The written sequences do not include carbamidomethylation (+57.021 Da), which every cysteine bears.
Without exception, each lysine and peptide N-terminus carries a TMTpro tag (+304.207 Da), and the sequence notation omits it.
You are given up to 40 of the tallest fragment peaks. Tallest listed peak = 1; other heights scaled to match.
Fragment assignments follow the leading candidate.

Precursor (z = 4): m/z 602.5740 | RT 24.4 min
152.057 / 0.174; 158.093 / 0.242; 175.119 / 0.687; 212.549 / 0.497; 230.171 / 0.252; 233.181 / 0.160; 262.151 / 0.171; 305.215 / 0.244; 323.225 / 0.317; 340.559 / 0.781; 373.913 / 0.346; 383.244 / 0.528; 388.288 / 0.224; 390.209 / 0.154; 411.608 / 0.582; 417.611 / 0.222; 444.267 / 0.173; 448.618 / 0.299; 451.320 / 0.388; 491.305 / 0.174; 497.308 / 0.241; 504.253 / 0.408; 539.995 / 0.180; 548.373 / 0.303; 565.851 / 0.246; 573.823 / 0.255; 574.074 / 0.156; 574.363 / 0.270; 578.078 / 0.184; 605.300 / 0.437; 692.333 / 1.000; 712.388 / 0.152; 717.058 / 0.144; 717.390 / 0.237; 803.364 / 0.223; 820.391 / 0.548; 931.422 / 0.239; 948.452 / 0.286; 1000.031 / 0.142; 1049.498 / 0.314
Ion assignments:
  175.12 y1 +R
  262.15 y2 +S
  390.21 y3 +Q
  504.25 y4 +N
  605.30 y5 +T
  692.33 y6 +S
  820.39 y7 +Q
  948.45 y8 +Q
  1049.50 y9 +T
  158.09 y1-NH3
  803.36 y7-NH3
  931.42 y8-NH3
  574.36 b5-H3PO4^2
  578.08 parent-H3PO4^4
  305.22 tag ion
Match: RKGS(+79.97)QITQQSTNQSR
How sure: secure, 99%
Alternatives: n/a
Modifications: phosphorylation on S4
Precursor mass error: +1.8 ppm
Intensity explained: 43%
Bond coverage: 9 of 14
Neutral mass: 2406.267 Da
Order taken from the database: R1-I6

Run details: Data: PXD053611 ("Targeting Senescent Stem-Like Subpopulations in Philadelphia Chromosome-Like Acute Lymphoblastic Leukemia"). The biological source of the sample is Mus musculus. Sample details: run type: fraction series; material: leukemia cells from xenograft; health: CRLF2-rearranged Ph-like B-cell acute lymphoblastic leukemia; treatment: ruxolitinib in vivo; extract: TiO2 phosphopeptide enrichment; mixed channels: ruxolitinib 0, 3, 7, 28, 56 days in two xenograft models; fraction: 14. Cleavage enzyme: trypsin. MS instrument: Q Exactive HF | fragmentation: HCD.